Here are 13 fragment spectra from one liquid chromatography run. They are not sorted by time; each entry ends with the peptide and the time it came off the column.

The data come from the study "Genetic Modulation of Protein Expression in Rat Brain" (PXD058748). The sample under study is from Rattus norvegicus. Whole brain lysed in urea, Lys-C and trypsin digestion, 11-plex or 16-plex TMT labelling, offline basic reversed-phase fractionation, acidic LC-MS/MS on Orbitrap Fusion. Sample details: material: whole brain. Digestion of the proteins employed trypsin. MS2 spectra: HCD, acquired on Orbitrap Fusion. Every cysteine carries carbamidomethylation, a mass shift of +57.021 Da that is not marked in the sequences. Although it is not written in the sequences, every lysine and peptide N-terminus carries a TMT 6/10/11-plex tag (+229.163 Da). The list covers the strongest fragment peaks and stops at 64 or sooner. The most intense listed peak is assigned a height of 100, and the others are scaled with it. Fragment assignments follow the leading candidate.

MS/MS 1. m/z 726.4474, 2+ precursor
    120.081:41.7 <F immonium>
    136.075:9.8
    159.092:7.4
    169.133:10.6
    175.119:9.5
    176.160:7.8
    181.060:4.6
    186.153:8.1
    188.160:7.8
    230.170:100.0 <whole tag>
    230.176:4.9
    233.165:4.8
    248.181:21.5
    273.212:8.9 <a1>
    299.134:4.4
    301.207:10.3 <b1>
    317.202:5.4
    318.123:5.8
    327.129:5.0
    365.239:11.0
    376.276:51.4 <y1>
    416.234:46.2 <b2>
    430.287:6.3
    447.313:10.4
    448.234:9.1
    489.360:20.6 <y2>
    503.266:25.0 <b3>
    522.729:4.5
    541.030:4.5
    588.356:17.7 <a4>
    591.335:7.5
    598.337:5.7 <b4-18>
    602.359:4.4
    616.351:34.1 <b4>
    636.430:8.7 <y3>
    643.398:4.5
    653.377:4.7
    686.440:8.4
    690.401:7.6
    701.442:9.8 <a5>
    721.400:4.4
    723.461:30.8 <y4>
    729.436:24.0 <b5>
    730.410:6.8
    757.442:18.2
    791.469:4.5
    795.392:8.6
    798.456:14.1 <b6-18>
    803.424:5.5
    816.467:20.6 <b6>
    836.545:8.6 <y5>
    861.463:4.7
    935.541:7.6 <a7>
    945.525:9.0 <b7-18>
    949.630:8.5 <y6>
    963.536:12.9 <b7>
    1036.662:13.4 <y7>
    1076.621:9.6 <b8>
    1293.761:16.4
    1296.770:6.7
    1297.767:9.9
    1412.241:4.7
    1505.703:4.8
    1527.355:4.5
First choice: ADSLLSFLK, 0.99
tR = 58.8 min

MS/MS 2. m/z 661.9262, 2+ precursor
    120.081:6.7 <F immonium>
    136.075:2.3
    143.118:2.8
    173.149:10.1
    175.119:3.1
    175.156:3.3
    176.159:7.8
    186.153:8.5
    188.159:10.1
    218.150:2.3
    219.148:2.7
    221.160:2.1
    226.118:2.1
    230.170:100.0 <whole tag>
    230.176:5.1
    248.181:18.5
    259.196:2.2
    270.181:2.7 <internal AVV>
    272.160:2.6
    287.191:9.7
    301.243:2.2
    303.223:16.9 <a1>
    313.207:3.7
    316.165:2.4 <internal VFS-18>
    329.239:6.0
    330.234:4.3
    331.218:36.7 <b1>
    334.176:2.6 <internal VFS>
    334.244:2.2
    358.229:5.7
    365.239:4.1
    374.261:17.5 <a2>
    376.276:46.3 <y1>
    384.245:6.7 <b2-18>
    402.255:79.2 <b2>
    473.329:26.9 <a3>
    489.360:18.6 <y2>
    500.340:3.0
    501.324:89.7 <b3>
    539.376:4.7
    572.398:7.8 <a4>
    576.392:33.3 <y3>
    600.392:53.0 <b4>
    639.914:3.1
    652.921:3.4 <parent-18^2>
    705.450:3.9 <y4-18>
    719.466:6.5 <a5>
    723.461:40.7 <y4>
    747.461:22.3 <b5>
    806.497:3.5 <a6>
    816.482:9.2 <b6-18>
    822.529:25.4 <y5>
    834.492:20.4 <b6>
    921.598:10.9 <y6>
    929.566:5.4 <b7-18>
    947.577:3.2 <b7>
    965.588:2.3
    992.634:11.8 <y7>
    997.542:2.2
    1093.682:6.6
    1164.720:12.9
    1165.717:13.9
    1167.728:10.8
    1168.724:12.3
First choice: TAVVFSLK, 0.99
tR = 41.0 min

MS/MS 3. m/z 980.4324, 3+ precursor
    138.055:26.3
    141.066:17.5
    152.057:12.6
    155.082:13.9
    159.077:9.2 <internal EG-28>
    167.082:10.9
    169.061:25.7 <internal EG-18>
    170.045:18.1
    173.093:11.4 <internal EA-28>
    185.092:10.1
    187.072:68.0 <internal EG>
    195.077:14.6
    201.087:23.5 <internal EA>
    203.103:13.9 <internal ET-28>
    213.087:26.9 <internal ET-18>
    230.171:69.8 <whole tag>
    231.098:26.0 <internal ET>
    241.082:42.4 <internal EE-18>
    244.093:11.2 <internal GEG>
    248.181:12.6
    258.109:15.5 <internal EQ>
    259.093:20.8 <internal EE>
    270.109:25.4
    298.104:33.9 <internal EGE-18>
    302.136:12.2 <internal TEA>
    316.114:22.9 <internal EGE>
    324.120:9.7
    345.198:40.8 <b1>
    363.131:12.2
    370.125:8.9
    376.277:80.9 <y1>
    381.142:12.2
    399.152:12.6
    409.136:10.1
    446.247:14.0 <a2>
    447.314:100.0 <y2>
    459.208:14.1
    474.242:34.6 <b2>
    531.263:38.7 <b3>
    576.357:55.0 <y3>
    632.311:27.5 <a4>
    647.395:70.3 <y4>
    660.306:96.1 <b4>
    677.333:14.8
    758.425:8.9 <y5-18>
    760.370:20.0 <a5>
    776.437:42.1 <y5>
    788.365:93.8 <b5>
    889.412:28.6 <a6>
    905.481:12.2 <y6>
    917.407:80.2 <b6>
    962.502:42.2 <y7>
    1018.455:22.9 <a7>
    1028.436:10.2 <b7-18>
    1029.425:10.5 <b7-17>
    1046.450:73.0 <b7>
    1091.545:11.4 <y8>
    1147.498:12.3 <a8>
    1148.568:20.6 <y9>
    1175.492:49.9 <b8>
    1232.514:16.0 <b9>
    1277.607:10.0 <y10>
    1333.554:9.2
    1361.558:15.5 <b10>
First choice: DEGEQEEEGETEAEGEGEEAEAK, 0.99
tR = 27.4 min

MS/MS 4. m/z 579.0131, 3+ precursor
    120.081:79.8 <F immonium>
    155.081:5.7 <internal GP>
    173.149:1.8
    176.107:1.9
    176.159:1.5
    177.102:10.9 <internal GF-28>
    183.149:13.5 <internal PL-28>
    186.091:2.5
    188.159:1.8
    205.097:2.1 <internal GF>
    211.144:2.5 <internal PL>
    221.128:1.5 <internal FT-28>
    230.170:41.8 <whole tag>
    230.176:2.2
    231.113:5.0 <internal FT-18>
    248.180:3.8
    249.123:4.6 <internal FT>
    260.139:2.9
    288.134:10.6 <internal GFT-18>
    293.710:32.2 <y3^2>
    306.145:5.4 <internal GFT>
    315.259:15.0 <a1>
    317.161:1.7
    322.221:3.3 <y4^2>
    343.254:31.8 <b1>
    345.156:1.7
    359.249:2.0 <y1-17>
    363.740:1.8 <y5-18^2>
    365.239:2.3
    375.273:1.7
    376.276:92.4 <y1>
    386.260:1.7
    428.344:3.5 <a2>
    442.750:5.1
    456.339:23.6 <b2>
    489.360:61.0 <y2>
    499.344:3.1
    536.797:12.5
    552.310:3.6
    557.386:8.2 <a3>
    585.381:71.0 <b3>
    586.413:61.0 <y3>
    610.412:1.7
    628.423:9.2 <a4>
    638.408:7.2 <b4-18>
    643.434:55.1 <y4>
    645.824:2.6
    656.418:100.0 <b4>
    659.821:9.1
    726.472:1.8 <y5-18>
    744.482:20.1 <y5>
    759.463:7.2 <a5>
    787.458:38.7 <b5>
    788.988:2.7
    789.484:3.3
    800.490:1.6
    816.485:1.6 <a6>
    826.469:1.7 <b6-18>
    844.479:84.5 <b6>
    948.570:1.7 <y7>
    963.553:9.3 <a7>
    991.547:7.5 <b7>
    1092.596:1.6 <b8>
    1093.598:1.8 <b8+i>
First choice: IIEAMGFTGPLK, 0.99
tR = 53.8 min

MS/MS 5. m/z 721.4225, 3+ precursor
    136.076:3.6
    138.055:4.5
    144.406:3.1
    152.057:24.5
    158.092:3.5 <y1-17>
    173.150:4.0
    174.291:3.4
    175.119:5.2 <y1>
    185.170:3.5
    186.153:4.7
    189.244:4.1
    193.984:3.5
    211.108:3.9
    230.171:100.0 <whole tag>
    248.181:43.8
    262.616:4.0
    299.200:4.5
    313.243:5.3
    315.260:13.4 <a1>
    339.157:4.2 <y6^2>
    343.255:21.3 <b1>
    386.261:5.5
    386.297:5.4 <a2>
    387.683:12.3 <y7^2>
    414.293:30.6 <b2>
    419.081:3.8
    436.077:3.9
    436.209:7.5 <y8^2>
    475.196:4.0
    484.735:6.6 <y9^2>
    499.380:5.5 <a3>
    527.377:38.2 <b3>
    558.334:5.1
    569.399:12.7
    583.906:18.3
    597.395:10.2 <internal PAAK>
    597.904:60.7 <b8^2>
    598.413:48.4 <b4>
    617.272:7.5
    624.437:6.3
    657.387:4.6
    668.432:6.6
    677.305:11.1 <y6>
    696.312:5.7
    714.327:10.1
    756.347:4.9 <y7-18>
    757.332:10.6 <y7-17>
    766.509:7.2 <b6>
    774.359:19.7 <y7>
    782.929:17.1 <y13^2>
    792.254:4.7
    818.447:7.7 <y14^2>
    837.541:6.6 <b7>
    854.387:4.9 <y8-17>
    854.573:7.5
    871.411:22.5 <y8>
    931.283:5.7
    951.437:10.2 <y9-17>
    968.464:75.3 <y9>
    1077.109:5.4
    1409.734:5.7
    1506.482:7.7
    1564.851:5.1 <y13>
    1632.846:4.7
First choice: LALAPAAKPPPPGTCSR, 0.99
tR = 27.7 min

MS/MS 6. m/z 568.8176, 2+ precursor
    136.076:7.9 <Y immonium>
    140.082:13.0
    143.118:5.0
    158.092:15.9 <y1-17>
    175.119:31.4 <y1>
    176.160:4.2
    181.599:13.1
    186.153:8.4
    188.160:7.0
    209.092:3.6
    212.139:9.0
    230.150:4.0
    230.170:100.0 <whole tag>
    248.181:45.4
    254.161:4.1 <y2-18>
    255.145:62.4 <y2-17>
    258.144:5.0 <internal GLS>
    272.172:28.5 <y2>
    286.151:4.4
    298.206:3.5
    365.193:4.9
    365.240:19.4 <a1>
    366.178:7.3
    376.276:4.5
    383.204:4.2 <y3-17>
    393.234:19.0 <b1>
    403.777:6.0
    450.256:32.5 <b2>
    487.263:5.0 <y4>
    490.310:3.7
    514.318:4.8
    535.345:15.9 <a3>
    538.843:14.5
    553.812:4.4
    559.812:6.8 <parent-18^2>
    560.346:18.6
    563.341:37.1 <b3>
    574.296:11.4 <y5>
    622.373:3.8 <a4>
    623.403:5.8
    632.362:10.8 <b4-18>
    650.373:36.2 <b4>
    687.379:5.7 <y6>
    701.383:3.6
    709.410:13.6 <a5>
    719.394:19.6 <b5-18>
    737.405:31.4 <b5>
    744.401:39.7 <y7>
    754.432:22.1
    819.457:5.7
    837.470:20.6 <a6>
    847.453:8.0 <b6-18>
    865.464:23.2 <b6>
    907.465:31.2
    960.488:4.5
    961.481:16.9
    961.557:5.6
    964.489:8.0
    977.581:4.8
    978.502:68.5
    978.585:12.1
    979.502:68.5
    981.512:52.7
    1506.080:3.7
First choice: YGLSSQPR, 0.99
tR = 17.1 min

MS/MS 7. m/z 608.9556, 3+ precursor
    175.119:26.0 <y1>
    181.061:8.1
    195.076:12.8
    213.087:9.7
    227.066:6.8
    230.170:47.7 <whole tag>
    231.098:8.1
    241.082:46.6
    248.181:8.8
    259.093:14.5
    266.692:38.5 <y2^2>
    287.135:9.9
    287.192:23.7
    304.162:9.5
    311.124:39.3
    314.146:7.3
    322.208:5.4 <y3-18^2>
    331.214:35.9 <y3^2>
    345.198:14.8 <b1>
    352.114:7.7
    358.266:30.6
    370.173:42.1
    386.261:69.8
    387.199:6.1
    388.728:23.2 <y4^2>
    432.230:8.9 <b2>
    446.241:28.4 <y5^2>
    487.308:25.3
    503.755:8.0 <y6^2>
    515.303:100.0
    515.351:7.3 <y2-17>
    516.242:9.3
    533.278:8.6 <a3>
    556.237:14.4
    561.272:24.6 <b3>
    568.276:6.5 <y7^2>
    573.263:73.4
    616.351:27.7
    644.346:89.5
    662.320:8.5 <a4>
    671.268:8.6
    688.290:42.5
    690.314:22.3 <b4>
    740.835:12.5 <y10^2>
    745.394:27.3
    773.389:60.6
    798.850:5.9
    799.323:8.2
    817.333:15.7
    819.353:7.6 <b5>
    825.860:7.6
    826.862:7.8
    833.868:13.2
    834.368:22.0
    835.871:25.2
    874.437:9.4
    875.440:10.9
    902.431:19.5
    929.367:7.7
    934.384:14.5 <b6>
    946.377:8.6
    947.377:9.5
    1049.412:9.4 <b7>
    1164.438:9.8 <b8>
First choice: DSEEEDDDEKR, 0.99
tR = 11.6 min

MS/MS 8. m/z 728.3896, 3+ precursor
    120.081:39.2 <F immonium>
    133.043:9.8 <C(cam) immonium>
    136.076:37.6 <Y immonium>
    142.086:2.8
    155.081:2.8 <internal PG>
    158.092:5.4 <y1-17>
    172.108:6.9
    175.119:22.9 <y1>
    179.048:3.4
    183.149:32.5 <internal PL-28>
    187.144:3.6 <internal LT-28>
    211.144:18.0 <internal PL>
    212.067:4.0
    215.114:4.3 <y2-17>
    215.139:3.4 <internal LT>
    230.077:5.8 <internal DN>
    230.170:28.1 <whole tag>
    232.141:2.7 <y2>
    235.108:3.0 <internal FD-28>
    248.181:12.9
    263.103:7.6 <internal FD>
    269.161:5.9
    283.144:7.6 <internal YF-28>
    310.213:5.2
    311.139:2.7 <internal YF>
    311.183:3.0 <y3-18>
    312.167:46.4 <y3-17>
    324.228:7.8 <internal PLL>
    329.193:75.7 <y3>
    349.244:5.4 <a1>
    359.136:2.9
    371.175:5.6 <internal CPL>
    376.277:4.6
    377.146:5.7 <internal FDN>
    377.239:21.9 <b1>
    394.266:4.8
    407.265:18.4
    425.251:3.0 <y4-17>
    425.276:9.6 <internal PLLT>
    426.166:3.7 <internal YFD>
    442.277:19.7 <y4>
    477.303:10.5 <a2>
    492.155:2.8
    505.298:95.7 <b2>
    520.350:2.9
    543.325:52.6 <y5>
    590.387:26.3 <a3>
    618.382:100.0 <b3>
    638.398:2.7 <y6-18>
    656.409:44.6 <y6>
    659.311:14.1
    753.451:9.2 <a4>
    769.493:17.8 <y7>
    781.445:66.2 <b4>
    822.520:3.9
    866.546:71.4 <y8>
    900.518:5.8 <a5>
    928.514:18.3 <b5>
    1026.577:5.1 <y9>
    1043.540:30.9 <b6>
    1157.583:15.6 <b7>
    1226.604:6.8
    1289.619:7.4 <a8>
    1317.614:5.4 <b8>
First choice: FQIYFDNCPLLTIPGR, 0.99
tR = 62.6 min

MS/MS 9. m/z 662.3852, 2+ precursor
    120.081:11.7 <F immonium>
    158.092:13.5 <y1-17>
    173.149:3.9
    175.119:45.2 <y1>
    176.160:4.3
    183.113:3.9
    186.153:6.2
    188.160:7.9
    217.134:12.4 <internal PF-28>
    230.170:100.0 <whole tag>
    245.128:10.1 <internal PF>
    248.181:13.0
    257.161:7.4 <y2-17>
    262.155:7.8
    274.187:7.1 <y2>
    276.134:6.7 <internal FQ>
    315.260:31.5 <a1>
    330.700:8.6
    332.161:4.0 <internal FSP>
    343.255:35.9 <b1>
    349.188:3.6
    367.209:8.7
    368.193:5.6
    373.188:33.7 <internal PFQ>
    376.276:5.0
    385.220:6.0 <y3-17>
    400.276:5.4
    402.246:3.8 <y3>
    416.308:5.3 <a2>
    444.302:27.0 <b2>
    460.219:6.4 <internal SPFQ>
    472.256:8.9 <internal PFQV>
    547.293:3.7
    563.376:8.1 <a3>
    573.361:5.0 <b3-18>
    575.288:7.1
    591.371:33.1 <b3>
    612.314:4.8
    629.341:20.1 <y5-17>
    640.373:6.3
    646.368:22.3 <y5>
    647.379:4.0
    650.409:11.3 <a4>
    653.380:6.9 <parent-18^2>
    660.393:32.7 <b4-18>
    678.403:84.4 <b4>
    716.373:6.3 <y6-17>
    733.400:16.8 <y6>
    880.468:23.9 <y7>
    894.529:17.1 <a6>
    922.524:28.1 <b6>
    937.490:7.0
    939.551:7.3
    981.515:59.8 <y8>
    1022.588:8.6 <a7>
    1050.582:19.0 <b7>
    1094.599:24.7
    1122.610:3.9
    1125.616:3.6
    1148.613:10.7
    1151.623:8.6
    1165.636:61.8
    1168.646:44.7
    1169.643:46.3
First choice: LTFSPFQVR, 0.99
tR = 46.4 min

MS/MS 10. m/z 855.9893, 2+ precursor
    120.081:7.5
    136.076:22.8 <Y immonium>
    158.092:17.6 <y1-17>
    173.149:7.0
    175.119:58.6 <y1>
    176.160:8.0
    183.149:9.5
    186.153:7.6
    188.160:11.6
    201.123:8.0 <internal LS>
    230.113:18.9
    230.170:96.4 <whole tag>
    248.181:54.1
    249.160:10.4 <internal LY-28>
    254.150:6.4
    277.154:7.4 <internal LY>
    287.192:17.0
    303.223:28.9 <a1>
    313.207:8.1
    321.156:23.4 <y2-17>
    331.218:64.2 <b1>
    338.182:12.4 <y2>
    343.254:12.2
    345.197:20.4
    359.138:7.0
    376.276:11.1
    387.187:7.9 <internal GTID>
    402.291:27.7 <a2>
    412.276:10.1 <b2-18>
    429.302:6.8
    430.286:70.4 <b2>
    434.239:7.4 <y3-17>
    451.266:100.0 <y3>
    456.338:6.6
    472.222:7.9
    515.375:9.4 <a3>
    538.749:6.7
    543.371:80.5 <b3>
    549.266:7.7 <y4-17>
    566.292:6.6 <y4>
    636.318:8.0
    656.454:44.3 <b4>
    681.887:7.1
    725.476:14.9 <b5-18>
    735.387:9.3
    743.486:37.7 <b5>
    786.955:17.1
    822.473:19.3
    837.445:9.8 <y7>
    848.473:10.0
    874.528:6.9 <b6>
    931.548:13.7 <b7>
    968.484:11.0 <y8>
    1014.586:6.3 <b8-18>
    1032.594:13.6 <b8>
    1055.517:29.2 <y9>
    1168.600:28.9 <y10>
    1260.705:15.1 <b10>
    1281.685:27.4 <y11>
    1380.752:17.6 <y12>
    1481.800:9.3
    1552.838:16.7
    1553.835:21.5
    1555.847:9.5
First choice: TVLLSMGTIDLYR, 0.99
tR = 55.0 min

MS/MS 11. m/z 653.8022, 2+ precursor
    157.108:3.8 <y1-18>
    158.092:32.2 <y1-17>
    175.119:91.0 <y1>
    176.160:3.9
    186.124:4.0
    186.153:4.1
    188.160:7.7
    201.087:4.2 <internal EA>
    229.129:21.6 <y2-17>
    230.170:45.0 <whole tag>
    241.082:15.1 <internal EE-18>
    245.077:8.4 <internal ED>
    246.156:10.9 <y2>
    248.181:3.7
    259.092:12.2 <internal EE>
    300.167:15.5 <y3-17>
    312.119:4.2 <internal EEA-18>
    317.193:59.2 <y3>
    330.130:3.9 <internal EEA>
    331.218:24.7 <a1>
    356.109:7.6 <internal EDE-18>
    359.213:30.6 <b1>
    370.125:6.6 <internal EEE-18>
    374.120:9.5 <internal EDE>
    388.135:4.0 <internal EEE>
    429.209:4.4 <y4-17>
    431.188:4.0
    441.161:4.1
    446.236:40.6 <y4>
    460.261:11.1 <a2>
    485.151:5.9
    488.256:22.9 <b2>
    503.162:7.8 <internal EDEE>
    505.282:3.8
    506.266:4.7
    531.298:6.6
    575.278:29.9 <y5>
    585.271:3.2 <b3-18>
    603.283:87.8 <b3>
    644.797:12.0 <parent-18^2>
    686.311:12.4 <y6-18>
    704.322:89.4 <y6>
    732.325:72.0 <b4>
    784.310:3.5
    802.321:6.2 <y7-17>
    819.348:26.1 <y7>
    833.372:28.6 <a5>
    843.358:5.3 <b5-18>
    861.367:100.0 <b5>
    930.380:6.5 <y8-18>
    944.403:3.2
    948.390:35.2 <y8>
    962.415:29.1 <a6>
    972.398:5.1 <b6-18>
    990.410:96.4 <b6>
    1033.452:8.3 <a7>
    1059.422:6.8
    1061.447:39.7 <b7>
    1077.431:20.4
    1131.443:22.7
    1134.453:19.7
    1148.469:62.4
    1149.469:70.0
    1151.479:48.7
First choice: EEDEEEAAR, 0.99
tR = 11.4 min

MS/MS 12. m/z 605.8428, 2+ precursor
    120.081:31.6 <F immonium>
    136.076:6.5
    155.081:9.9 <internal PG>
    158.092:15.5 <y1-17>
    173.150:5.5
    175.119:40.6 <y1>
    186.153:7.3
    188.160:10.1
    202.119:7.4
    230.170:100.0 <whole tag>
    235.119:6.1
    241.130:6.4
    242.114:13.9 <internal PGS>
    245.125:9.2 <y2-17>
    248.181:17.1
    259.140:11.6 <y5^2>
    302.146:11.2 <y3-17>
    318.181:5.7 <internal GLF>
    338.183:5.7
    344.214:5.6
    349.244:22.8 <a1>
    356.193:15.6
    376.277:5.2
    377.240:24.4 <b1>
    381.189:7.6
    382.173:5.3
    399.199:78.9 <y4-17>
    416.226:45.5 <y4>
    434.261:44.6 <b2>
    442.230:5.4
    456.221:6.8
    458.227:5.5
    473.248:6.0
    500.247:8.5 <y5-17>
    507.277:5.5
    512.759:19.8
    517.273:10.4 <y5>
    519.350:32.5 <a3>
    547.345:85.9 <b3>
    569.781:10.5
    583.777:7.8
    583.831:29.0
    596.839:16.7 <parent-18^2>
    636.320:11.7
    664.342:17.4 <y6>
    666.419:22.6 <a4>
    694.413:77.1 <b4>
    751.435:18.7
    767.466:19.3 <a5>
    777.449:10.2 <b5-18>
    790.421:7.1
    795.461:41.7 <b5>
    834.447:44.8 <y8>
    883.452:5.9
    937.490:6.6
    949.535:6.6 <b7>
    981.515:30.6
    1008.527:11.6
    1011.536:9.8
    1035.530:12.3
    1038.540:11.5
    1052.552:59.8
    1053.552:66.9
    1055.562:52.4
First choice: FGLFTPGSR, 0.99
tR = 40.8 min

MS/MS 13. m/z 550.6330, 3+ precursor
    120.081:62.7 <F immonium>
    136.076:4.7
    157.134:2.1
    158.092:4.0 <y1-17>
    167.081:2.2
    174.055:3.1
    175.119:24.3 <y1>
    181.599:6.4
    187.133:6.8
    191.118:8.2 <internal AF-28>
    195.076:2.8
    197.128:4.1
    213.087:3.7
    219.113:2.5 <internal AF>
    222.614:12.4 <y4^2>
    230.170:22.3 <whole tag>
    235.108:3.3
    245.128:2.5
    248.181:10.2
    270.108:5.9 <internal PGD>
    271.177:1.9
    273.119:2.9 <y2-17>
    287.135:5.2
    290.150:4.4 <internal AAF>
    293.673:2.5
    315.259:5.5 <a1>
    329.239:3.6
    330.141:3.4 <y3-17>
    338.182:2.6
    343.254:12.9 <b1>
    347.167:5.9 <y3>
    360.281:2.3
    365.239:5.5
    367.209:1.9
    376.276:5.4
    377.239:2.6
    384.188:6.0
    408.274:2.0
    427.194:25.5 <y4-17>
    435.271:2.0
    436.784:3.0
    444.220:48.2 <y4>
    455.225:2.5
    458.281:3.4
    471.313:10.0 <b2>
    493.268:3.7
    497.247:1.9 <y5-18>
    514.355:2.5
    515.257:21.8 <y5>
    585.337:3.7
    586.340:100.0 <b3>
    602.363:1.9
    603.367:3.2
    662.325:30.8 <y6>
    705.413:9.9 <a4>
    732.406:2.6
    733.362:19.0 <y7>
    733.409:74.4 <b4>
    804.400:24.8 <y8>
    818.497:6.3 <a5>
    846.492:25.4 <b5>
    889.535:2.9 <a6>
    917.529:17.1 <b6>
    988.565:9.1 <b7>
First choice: LQDFLAAFAPGDR, 0.99
tR = 63.0 min